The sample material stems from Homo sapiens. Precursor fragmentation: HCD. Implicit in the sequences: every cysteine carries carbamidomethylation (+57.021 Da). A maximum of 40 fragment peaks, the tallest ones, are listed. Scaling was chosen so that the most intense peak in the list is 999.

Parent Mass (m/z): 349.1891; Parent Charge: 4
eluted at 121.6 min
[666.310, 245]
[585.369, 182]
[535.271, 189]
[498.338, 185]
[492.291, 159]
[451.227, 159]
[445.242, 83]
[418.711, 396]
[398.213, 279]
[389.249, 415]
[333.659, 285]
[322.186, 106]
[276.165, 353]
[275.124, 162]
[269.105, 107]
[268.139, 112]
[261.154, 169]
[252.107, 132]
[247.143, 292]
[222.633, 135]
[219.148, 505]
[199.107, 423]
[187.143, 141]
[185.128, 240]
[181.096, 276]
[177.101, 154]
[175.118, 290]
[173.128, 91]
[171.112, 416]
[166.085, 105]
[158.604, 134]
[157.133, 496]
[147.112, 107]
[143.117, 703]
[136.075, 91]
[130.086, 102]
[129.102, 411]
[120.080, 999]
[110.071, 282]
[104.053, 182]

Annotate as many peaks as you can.
147.112 (y1); 261.154 (y2); 398.213 (y3); 535.271 (y4); 268.139 (y4^2+); 666.310 (y5); 333.659 (y5^2+); 418.711 (y7^2+); 247.143 (b2); 445.242 (b4); 129.102 (y1-H2O); 130.086 (y1-NH3); 219.148 (a2); 143.117 (internal-LG-CO); 171.112 (internal-LG); 181.096 (internal-PT-H2O); 199.107 (internal-PT); 252.107 (internal-HN); 269.105 (internal-MH); 275.124 (internal-HH); 104.053 (imm. M); 110.071 (imm. H); 120.080 (imm. F)

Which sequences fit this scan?
VFPTLGIMHHNK [0.99]

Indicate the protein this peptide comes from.
Elongation factor 1-gamma (EEF1G, P26641), residues 114 to 125.